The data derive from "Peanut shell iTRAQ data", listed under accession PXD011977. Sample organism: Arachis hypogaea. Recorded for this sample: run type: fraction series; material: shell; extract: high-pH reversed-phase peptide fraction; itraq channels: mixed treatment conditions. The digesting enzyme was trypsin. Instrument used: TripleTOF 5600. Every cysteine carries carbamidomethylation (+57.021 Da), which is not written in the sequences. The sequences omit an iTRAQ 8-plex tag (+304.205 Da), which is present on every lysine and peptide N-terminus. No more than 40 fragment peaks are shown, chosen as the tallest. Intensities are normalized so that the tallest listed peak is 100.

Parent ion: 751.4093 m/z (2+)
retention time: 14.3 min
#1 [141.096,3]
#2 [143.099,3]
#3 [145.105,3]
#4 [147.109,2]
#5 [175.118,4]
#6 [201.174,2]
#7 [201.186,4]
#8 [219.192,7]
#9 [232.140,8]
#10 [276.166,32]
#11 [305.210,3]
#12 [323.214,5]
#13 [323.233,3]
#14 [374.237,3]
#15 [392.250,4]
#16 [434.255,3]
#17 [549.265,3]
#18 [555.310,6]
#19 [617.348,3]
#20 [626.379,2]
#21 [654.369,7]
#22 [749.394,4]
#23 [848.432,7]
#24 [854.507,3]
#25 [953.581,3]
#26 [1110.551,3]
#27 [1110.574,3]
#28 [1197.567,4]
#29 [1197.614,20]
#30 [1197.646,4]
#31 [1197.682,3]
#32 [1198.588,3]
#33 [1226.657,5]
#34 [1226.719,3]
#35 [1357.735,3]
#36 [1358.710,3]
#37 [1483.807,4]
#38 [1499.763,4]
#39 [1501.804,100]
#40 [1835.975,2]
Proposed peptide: SYVVTVTGDTR (prob. 99%)
Modifications: only the fixed ones
Elemental formula: C58[13C]7H108N17[15N]O22
Explained intensity: 27%
Bond coverage: 7 of 10
Order not shown by the fragments: V4-T5, T7-D9
Assignments: 175.118 -> y1; 276.166 -> y2; 305.210 -> cleaved tag; 392.250 -> b1; 549.265 -> y5; 555.310 -> b2; 626.379 -> a3; 654.369 -> b3; 848.432 -> y8; 854.507 -> b5; 1110.574 -> y10; 1226.657 -> b9